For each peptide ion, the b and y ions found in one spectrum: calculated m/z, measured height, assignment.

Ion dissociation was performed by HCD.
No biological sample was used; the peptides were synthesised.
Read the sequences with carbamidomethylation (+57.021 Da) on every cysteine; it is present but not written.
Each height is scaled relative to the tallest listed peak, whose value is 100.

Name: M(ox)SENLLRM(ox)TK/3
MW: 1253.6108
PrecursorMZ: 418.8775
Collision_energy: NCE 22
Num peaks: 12
147.113 10 y1
235.075 8 b2
276.152 11 y4^2
332.694 18 y5^2
364.117 1 b3
389.236 18 y6^2
395.196 3 y3
446.258 48 y7^2
510.779 56 y8^2
551.297 4 y4
554.295 100 y9^2
591.244 1 b5

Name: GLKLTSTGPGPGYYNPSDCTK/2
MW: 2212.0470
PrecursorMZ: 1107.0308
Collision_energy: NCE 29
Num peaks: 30
248.160 6 y2
299.208 10 b3
408.191 27 y3
412.292 46 b4
513.340 28 b5
523.218 10 y4
600.372 11 b6
610.250 9 y5
701.419 22 b7
707.303 100 y6
728.314 6 y13^2
758.441 30 b8
821.346 36 y7
912.515 15 b10
984.409 27 y8
1021.978 34 y19^2
1078.520 5 y20^2
1147.472 11 y9
1204.494 6 y10
1229.652 13 b13
1301.547 34 y11
1358.568 15 y12
1392.716 12 b14
1455.621 82 y13
1506.759 44 b15
1512.642 61 y14
1613.690 22 y15
1700.722 29 y16
1801.770 32 y17
1914.854 11 y18

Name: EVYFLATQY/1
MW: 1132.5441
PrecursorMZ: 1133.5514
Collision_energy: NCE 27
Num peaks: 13
229.118 23 b2
310.140 23 y2
392.182 100 b3
411.187 23 y3
482.225 10 y4
539.250 99 b4
595.309 17 y5
652.334 65 b5
723.371 54 b6
742.377 7 y6
824.419 19 b7
905.440 4 y7
952.477 5 b8

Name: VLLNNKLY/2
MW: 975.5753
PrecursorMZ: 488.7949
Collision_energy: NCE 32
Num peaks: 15
182.081 37 y1
213.160 100 b2
295.165 4 y2
326.244 4 b3
382.719 5 y6^2
423.260 20 y3
439.261 5 y7^2
440.287 3 b4
537.303 18 y4
554.330 3 b5
651.346 41 y5
682.425 7 b6
764.430 71 y6
795.509 11 b7
877.514 19 y7